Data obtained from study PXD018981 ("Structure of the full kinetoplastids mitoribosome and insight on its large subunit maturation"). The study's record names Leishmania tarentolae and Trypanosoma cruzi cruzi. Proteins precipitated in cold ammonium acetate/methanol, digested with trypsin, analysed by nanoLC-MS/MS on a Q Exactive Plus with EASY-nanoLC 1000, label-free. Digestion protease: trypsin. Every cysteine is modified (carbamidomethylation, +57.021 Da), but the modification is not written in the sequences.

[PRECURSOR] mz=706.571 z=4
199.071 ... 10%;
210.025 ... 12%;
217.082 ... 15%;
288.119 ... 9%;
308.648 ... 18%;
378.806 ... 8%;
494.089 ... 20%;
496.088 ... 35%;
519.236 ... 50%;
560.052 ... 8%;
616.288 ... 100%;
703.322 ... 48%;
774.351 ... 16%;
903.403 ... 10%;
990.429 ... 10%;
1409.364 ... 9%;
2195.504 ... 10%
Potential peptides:
#1 LDAASHEDREHAEVSSVSEASPPCSR (about even)
Peaks accounted for:
  616.288 y5
  519.236 y4
  703.322 y6
  308.648 y5++
  774.351 y7
  217.082 int(SE)
  199.071 int(SE-H2O)
  990.429 y9
  903.403 y8
  288.119 int(SEA)